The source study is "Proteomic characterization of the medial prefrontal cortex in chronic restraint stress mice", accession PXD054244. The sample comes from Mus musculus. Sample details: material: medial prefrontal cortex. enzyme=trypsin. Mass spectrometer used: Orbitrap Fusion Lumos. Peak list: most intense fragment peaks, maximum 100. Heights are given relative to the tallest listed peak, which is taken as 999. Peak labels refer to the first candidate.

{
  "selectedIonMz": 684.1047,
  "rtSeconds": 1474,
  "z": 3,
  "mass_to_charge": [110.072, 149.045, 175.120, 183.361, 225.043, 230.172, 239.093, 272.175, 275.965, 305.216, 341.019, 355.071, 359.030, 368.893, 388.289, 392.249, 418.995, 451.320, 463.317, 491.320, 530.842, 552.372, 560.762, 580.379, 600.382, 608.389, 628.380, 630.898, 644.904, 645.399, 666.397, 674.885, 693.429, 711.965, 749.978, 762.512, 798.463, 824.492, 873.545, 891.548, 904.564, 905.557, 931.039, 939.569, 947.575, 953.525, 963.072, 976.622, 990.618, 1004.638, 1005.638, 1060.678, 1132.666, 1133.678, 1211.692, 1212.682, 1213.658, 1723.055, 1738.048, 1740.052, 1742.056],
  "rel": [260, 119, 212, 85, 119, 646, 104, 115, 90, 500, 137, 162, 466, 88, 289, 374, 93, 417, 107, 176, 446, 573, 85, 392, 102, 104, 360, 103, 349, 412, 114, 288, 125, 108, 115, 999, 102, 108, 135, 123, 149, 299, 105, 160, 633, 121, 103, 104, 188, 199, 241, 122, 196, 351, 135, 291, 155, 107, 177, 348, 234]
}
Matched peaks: y1 +K[+304.2071] at 451.320; y2 +T at 552.372; y4 +PI at 762.512; y5 +E at 891.548; y6 +V at 990.618; y7²⁺ +K[+304.2071] at 711.965; b1 +[+304.2071]-S at 392.249; b2 +V at 491.320; b3 +H at 628.380; b4 +K[+304.2071] at 1060.678; b4²⁺ at 530.842; b5²⁺ +V at 580.379; b6²⁺ +E at 644.904; b7²⁺ +P at 693.429; b8²⁺ +I at 749.978; y5-H2O at 873.545; a2 at 463.317; a3 at 600.382; H immonium at 110.072; intact tag at 305.216
Matches:
#1 [+304.2071]-SVHK[+304.2071]VEPITK[+304.2071] (firm, 99%)
Mods: a TMTpro tag on the N-terminus, a TMTpro tag on K4 and a TMTpro tag on K10
Molecular formula: C75[13C]21H163N17[15N]6O24
Calculated monoisotopic mass: 2049.2768 Da
Explained intensity: 42%
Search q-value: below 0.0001
Residues whose order the peaks leave open: none